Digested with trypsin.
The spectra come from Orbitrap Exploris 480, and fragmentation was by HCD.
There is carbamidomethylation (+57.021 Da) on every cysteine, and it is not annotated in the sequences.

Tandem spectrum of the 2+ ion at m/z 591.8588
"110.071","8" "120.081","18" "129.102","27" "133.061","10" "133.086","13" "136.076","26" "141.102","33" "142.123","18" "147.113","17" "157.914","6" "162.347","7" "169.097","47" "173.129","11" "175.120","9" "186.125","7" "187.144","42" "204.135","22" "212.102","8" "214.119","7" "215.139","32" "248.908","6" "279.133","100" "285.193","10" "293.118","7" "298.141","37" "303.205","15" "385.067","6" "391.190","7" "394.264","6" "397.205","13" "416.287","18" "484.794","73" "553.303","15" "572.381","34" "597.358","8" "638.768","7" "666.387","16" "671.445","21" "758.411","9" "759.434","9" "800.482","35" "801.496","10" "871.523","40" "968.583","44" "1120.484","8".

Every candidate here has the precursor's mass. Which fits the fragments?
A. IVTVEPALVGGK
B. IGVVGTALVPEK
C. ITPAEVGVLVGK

C, sequence ITPAEVGVLVGK.

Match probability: 0.99
Peak identities: y1 = 147.113; y2 = 204.135; y3 = 303.205; y4 = 416.287; y6 = 572.381; y7 = 671.445; y8 = 800.482; y9 = 871.523; y10 = 968.583; y10++ = 484.794; b2 = 215.139; y1-H2O = 129.102; y2-H2O = 186.125; y3-H2O = 285.193; a2 = 187.144; internal-PA-CO = 141.102; internal-PA = 169.097; internal-PAE = 298.141; internal-PAEVGV = 553.303